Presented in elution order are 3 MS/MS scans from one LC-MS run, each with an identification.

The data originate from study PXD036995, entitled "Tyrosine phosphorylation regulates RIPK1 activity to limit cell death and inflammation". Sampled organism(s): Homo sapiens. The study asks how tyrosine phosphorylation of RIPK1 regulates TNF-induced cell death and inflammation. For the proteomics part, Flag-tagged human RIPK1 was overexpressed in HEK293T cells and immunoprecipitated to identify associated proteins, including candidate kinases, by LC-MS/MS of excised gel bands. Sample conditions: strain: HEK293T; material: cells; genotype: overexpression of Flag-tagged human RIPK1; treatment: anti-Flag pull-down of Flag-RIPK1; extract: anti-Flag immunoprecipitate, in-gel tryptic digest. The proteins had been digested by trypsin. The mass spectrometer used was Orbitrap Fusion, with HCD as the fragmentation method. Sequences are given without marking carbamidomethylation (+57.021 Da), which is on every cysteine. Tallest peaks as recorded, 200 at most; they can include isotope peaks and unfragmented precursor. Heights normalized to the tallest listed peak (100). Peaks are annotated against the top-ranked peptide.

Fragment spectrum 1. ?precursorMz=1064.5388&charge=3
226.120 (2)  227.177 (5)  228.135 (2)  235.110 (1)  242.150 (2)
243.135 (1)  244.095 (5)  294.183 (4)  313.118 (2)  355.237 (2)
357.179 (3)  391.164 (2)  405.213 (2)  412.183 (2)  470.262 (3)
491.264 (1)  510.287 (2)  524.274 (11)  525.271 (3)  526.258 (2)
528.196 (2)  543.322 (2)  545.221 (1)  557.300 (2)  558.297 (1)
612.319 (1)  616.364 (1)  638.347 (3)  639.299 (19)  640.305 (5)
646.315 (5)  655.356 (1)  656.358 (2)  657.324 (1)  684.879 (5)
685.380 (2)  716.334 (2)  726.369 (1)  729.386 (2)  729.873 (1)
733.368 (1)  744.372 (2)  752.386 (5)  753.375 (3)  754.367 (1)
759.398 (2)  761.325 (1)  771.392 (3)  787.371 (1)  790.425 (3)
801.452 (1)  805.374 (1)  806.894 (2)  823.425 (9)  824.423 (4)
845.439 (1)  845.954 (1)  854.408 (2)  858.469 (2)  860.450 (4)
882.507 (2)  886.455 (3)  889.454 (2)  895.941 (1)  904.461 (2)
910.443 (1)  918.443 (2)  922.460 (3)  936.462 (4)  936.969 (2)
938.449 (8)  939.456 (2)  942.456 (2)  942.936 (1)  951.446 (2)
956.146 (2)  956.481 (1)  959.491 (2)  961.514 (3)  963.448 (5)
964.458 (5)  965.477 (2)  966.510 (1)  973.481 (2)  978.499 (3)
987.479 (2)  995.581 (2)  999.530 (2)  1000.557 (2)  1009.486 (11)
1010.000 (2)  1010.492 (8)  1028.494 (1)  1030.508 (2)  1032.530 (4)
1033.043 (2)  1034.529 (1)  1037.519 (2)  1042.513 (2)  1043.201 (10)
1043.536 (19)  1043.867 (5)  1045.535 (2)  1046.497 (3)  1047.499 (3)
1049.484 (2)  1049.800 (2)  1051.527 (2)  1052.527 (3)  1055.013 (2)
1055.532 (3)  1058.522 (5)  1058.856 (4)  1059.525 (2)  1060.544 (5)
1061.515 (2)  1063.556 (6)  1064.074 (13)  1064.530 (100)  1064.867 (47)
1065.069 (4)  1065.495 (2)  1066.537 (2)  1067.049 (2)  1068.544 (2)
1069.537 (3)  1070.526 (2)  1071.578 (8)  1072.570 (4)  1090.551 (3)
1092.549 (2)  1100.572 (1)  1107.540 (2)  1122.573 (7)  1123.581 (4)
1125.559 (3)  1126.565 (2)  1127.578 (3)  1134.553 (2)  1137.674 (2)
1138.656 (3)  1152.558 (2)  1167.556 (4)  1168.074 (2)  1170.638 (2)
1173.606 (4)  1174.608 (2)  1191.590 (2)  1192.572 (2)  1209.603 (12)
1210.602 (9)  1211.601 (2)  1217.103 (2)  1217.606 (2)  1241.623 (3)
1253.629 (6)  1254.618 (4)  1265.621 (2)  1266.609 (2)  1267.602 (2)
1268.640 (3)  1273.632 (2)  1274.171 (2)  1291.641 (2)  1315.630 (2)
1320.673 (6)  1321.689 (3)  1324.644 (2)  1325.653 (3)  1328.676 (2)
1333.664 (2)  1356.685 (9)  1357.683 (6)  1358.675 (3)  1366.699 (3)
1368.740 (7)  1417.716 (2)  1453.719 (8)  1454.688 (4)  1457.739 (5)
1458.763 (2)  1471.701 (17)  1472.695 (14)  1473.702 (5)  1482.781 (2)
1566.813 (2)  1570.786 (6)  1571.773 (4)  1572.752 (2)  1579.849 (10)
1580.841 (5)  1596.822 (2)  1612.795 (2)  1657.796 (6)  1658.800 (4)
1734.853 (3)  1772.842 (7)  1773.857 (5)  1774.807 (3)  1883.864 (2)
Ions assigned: 1064.530 = precursor^3+, 1064.867 = precursor^3+ 13C, 1043.536 = precursor-CH4SO^3+ 13C, 1043.201 = precursor-CH4SO^3+, 1071.578 = b9-H2O, 1320.673 = y12, 1457.739 = y13, 1058.522 = precursor-H2O^3+, 646.315 = y6, 1060.544 = y10, 1043.867 = precursor-CH4SO^3+ 13C2, 1173.606 = y11, 936.462 = b17^2+, 1167.556 = b21^2+, 1058.856 = precursor-H2O^3+ 13C, 1125.559 = y21^2+, 978.499 = y19-H2O^2+, 1734.853 = b16, 1358.675 = b12-CH4SO, 1066.537 = b19^2+, 759.398 = y7, 858.469 = y8, 1174.608 = y11 13C, 987.479 = y19^2+, 936.969 = b17^2+ 13C, 729.386 = y13^2+, 1042.513 = y10-H2O, 1217.103 = b22^2+, 1010.000 = b18^2+, 973.481 = y9, 1217.606 = b22^2+ 13C, 1273.632 = b23^2+, 956.146 = y26^3+, 956.481 = y26^3+ 13C
Call: IPDRPYSLFEGM(ox)AGAIHFLSDVLGPETSR
Confidence in the match: strong
Precursor mass error: +5.9 ppm
Intensity explained: 33%

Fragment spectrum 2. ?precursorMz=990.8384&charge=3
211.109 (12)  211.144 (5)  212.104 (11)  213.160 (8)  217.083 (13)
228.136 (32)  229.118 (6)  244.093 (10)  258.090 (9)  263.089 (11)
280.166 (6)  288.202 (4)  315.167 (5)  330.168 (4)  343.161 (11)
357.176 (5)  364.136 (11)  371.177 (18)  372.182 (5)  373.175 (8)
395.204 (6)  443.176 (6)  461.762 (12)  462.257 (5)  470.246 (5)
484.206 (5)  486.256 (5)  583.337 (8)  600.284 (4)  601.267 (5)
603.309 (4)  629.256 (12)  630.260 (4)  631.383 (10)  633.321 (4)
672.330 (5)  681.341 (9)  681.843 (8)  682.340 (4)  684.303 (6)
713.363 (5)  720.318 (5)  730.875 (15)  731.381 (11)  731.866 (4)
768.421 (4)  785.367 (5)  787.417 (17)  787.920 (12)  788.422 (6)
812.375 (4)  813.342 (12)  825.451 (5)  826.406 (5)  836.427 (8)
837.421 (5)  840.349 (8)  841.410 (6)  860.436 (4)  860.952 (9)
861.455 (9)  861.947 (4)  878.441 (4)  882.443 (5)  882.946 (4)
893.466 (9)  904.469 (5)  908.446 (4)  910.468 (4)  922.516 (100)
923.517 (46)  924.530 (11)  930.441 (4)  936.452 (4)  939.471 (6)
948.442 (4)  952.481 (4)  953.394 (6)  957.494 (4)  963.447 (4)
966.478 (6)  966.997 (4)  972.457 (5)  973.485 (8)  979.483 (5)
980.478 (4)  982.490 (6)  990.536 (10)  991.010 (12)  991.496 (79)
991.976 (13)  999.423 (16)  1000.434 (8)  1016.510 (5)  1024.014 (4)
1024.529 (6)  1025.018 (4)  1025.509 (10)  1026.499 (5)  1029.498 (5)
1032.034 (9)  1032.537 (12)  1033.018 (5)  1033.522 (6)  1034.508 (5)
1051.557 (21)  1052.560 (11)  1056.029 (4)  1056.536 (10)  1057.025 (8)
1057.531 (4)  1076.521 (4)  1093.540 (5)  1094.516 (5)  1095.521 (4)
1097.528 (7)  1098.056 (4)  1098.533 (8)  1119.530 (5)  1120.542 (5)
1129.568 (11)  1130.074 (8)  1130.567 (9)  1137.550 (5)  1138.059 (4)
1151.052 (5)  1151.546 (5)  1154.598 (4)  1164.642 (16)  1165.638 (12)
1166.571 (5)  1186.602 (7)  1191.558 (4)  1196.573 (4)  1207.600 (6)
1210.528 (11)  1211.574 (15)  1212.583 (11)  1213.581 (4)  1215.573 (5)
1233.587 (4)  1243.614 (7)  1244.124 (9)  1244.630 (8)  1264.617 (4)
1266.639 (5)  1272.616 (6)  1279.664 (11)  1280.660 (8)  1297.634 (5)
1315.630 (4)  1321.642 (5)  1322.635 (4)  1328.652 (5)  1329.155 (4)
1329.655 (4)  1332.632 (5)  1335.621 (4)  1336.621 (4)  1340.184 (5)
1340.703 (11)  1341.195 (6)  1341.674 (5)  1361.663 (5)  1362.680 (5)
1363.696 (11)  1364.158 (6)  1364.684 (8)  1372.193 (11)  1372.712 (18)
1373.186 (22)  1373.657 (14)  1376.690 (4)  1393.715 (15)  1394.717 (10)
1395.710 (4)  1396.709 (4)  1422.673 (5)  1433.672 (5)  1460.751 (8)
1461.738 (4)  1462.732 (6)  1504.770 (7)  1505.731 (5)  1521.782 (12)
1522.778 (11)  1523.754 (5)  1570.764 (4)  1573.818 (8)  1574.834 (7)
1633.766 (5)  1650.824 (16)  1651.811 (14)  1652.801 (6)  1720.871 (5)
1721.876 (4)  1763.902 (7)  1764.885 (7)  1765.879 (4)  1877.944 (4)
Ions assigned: 922.516 = y8, 923.517 = y8 13C, 228.136 = b2, 1051.557 = y9, 1164.642 = y10, 1650.824 = y14, 1393.715 = y12, 211.109 = b2-NH3, 1521.782 = y13, 1165.638 = y10 13C, 461.762 = y8^2+, 1052.560 = y9 13C, 1279.664 = y11, 343.161 = int(NDL), 1372.193 = y24^2+, 1129.568 = y19^2+, 1363.696 = y24-NH3^2+, 1522.778 = y13 13C, 1394.717 = y12 13C, 1056.536 = y18^2+ 13C, 631.383 = y5, 1130.567 = y19^2+ 13C2, 1244.124 = y21^2+ 13C, 373.175 = int(SGLD), 1244.630 = y21^2+ 13C2, 1280.660 = y11 13C, 1130.074 = y19^2+ 13C, 1763.902 = y15, 1243.614 = y21^2+, 1504.770 = y13-NH3, 1207.600 = b11, 882.443 = y15^2+, 315.167 = b3, 1120.542 = y19-H2O^2+, 825.451 = y7, 1328.652 = y23^2+, 1340.184 = y24-CH4SO^2+, 1633.766 = y14-NH3, 1094.516 = b10, 1056.029 = y18^2+, 1376.690 = y12-NH3, 882.946 = y15^2+ 13C, 1329.155 = y23^2+ 13C, 1329.655 = y23^2+ 13C2, 288.202 = y2, 1395.710 = y12 13C2, 1095.521 = b10 13C, 1396.709 = y12 13C3, 1076.521 = b10-H2O
Call: VQSGLDLFSM(ox)LLEQNDLEPGHTELLR
Confidence in the match: very strong
Precursor mass error: +4.4 ppm
Intensity explained: 34%

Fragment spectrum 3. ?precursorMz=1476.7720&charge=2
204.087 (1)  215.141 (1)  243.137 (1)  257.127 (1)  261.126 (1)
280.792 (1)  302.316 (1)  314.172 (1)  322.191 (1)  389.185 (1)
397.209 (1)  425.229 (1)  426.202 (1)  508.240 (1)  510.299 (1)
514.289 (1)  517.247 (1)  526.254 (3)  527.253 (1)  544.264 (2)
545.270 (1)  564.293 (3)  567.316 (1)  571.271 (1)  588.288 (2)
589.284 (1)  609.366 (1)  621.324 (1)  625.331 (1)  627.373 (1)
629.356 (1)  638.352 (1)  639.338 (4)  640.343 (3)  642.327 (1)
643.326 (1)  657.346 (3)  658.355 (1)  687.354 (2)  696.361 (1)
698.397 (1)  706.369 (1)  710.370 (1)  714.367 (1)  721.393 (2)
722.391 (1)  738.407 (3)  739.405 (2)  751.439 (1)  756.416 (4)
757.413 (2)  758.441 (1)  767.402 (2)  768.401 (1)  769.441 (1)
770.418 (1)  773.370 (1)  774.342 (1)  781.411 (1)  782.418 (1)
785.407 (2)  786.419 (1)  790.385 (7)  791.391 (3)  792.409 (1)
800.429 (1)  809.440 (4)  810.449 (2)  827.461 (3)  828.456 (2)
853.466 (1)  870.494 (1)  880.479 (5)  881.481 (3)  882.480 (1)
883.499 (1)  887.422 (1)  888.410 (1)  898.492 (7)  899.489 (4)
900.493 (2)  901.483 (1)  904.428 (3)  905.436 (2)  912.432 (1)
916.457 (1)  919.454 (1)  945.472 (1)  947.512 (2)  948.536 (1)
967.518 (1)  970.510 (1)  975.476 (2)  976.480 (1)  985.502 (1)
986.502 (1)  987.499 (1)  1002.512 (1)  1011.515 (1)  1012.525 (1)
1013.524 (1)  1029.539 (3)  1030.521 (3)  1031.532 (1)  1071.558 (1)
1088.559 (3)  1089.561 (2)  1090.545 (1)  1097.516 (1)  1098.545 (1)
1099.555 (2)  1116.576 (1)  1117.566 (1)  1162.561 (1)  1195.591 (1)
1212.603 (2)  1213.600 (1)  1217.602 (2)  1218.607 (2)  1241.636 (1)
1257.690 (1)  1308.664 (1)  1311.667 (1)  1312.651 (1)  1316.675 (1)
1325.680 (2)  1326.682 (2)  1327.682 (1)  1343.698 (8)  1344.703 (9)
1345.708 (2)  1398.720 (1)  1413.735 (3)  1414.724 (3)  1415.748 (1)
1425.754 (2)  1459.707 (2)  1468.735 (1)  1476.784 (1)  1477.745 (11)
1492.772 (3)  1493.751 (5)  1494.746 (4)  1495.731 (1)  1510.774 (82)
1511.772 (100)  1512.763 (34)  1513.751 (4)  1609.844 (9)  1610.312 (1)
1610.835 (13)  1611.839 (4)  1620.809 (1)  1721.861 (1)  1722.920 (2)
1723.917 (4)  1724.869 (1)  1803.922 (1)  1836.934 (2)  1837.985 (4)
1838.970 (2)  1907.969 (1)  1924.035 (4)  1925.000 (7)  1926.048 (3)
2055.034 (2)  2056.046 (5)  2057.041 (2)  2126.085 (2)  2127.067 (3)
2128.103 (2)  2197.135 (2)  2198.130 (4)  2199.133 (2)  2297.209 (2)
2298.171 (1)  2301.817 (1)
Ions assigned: 1511.772 = y13 13C, 1510.774 = y13, 1512.763 = y13 13C2, 1610.835 = y14 13C, 1609.844 = y14, 1344.703 = b13 13C, 1343.698 = b13, 898.492 = b9, 790.385 = y6, 880.479 = b9-H2O, 2056.046 = y18 13C, 1493.751 = y13-NH3, 1611.839 = y14 13C2, 639.338 = b6-H2O, 1924.035 = y17, 1494.746 = y13-NH3 13C, 809.440 = b8-H2O, 2198.130 = y20 13C, 756.416 = b7, 1723.917 = y15 13C, 899.489 = b9 13C, 1088.559 = y9, 791.391 = y6 13C, 657.346 = b6, 1413.735 = y12, 1492.772 = y13-H2O, 526.254 = b5-H2O, 1029.539 = b10, 827.461 = b8, 904.428 = y7, 738.407 = b7-H2O, 881.481 = b9-H2O 13C, 640.343 = b6-H2O 13C, 564.293 = y4, 1325.680 = b13-H2O, 1345.708 = b13 13C2, 1326.682 = b13-H2O 13C, 810.449 = b8-H2O 13C, 544.264 = b5, 1217.602 = y10, 1218.607 = y10 13C, 2055.034 = y18, 1836.934 = y16, 975.476 = y8, 900.493 = b9 13C2, 1425.754 = b14-NH3, 1089.561 = y9 13C, 1722.920 = y15, 2199.133 = y20 13C2, 2197.135 = y20, 2126.085 = y19, 739.405 = b7-H2O 13C, 905.436 = y7 13C, 2057.041 = y18 13C2, 1212.603 = b12-H2O, 757.413 = b7 13C, 976.480 = y8 13C, 1011.515 = b10-H2O, 887.422 = y7-NH3, 1213.600 = b12-H2O 13C, 1311.667 = y24-NH3^2+, 773.370 = y6-NH3, 322.191 = y2, 1090.545 = y20-NH3^2+, 1327.682 = b13-H2O 13C2, 1012.525 = b10-H2O 13C, 510.299 = int(PVELA), 1098.545 = b11-H2O, 658.355 = b6 13C, 527.253 = b5-H2O 13C, 1316.675 = y11, 1116.576 = b11, 1013.524 = b10-H2O 13C2, 853.466 = y15-NH3^2+, 314.172 = b3, 882.480 = b9-H2O 13C2, 629.356 = a6, 545.270 = b5 13C, 870.494 = a9, 243.137 = int(IE), 215.141 = int(TI)
Call: EAIETIVAAMSNLVPPVELANPENQFR
Confidence in the match: very strong
Precursor mass error: +7.9 ppm
Intensity explained: 77%